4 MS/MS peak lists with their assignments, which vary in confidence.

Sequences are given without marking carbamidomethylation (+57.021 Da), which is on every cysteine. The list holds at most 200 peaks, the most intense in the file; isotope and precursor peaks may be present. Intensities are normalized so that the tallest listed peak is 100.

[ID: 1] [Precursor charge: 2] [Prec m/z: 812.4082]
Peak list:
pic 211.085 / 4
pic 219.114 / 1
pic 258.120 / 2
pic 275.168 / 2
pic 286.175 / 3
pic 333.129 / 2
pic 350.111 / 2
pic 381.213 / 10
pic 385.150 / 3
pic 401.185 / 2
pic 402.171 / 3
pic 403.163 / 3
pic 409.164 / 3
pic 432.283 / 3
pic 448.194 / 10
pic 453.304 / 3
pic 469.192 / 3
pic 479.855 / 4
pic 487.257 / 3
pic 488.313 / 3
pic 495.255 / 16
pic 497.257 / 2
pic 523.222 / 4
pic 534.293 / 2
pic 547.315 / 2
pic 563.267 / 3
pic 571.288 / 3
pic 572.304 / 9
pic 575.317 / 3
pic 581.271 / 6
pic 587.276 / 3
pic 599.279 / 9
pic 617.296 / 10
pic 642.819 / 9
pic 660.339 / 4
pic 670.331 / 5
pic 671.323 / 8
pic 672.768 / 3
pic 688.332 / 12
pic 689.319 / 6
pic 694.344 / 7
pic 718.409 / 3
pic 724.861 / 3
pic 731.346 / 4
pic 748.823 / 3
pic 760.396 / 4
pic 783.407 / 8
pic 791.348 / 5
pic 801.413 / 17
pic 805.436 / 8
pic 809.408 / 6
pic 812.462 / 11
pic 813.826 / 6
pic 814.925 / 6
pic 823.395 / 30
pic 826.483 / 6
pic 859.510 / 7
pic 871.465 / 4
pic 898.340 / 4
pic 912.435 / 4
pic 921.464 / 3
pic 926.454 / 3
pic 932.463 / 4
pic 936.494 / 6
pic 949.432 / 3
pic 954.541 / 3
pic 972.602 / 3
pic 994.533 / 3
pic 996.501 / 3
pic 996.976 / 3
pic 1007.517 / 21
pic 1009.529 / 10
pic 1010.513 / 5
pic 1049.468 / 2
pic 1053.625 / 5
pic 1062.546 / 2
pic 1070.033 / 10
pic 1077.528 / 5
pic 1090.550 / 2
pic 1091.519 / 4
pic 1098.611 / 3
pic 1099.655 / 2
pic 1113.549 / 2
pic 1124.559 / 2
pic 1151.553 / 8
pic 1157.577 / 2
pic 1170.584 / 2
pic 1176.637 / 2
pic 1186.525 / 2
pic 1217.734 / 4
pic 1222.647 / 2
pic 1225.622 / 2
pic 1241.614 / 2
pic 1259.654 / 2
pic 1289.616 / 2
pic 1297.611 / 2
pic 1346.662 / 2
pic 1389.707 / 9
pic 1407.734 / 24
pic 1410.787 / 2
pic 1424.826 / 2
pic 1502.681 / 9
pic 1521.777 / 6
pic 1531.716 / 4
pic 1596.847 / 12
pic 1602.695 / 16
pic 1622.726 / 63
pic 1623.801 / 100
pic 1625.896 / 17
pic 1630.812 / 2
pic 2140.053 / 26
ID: ESWK(+86.04)AIEQANFSK (confidence 90%)
Explained peaks: y3 (381.213), b3-H2O (385.150), b3 (403.163), y4 (495.255), b4-H2O (599.279), b4 (617.296), a5 (660.339), b5-H2O (670.331), b5 (688.332), y6 (694.344), b6-H2O (783.407), b6 (801.413), y7 (823.395), b7-H2O (912.435), y8 (936.494), y9 (1007.517), y11-H2O (1389.707), y11 (1407.734), p (1623.801)

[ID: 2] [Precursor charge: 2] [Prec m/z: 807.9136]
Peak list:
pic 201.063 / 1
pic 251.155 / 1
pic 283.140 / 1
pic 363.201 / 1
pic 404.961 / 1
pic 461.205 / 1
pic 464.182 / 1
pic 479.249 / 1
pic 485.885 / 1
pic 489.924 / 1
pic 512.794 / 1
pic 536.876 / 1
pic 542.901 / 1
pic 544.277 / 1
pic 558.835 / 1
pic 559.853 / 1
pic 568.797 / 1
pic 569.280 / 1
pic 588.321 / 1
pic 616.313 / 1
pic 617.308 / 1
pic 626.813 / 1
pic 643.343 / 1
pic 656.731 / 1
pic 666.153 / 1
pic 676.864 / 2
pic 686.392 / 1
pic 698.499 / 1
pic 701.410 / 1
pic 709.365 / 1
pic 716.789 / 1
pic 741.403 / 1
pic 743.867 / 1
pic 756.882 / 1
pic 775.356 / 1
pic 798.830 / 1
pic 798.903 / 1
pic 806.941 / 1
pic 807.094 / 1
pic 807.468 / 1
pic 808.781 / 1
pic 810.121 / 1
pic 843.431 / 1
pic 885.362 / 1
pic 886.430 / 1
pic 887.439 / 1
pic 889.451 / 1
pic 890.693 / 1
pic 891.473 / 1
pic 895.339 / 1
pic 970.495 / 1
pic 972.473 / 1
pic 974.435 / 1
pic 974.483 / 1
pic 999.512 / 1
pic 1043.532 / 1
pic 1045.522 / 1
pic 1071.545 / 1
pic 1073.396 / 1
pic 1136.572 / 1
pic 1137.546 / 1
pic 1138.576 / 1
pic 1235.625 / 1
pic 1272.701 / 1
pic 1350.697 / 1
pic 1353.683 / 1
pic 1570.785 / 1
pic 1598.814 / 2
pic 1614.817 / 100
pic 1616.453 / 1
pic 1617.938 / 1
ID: TYK(+86.04)HINEVYYAK (confidence 35%); other (confidence 65%)
Explained peaks: y3-H2O (363.201), b3 (479.249), y4 (544.277), y9++ (568.797), b4 (616.313), y5 (643.343), p-H2O++ (798.903), b6 (843.431), y7 (886.430), b7 (972.473), y8 (999.512), b8 (1071.545), y9 (1136.572), y10 (1350.697), p (1614.817)

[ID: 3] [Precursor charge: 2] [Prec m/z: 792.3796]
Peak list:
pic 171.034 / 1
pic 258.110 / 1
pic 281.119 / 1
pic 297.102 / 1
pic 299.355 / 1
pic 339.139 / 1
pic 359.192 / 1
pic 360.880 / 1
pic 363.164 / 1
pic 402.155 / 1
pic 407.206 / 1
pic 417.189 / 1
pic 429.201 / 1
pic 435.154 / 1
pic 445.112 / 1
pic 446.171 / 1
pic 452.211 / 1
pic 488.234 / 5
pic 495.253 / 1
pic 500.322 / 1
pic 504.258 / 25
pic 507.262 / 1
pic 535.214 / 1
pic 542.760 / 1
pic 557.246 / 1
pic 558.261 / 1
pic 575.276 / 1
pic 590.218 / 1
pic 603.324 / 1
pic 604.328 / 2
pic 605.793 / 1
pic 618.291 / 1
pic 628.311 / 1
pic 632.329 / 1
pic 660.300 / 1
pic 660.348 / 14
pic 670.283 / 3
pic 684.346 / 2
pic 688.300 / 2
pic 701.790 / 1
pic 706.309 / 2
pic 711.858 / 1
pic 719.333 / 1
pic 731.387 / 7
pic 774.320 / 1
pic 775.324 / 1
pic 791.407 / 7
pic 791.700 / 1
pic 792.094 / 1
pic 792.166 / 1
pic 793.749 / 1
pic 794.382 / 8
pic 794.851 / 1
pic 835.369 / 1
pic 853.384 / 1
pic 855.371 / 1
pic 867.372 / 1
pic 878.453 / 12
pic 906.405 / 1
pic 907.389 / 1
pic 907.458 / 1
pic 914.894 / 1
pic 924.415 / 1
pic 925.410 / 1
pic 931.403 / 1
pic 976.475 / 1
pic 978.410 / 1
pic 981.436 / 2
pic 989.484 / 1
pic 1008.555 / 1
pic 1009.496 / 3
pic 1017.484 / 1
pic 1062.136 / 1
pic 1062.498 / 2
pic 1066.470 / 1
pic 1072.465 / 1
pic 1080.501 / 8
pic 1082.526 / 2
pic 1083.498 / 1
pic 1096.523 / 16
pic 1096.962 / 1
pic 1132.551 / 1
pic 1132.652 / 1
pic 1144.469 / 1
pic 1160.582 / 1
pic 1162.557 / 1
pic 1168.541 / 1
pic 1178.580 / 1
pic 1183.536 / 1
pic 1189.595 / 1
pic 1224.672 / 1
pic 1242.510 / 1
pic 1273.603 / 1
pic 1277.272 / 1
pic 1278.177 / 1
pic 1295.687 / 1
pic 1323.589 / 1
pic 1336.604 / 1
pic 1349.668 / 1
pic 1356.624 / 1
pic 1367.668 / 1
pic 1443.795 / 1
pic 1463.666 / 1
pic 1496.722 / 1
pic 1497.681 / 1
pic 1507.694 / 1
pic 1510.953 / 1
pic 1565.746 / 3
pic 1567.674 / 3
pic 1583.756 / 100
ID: SEGK(+86.04)SMFAGVPTMR (confidence 90%)
Explained peaks: int. GK(+86.04)S (359.192), y3 (407.206), b4 (488.234), y4 (504.258), y5 (603.324), y6 (660.348), y12++ (684.346), b6-H2O (688.300), b6 (706.309), y7 (731.387), b7-H2O (835.369), b7 (853.384), y8 (878.453), b8-H2O (906.405), b8-NH3 (907.389), b8 (924.415), b9 (981.436), y9 (1009.496), b10-H2O (1062.498), b10 (1080.501), y10 (1096.523), y12-H2O (1349.668), y12 (1367.668), y13 (1496.722), p (1583.756)

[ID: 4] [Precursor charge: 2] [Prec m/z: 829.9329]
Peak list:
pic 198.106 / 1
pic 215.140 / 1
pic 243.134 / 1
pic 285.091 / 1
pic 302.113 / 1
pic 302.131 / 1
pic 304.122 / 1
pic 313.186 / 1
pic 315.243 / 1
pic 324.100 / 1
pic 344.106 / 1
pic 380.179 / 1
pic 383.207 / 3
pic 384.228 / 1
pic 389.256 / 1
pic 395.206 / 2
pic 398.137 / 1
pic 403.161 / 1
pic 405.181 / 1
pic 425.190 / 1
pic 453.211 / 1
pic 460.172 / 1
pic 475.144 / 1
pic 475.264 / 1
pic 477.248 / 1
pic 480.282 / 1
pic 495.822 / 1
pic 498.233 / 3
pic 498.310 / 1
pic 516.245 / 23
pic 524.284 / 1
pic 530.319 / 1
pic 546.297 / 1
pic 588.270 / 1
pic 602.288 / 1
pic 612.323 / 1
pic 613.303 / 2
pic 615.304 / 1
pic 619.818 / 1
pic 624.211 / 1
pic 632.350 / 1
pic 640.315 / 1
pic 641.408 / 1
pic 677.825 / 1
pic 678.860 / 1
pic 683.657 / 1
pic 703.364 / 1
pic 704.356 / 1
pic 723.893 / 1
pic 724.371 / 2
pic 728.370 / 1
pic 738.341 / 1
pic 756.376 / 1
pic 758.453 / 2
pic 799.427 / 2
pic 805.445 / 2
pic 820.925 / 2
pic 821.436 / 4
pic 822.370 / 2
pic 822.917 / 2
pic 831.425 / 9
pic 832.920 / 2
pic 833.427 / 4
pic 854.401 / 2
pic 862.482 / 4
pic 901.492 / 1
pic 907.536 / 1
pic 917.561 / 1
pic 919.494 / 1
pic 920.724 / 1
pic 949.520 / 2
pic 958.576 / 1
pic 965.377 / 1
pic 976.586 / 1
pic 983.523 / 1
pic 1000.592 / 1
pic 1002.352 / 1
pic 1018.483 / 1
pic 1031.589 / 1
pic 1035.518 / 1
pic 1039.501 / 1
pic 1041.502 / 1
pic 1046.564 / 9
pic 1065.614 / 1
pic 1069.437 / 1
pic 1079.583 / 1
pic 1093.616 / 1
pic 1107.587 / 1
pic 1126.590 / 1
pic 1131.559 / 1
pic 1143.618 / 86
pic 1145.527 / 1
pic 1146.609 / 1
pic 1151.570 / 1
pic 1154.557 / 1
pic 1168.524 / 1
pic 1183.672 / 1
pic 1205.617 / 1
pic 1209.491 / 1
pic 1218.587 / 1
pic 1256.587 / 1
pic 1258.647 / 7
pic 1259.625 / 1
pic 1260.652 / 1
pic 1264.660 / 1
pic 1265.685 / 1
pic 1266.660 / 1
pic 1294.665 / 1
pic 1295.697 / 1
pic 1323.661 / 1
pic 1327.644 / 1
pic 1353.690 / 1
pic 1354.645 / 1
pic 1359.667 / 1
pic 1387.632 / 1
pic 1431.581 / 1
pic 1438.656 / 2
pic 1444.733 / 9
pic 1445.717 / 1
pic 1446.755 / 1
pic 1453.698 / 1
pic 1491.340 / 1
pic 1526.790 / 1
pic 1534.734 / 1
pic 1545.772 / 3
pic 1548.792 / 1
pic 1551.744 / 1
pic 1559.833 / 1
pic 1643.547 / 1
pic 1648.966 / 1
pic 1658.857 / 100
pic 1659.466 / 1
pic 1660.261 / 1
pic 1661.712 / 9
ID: ITWDPPSGPVK(+86.04)GYR (confidence 90%)
Explained peaks: b2 (215.140), int. WD (302.113), b3-H2O (383.207), y3 (395.206), int. TWD (403.161), y8++ (475.264), b4-H2O (498.233), b4 (516.245), b5 (613.303), p-H2O++ (820.925), b8 (854.401), y7 (862.482), y8 (949.520), y9 (1046.564), y10-NH3 (1126.590), y10 (1143.618), y11 (1258.647), b11 (1264.660), y12 (1444.733), y13 (1545.772), p (1658.857)

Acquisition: The sample originates from Mus musculus. The proteins underwent trypsin digestion. The peptides were measured on timsTOF Pro. Multiply charged fragments may be listed at their singly charged m/z, since the data were charge-deconvoluted.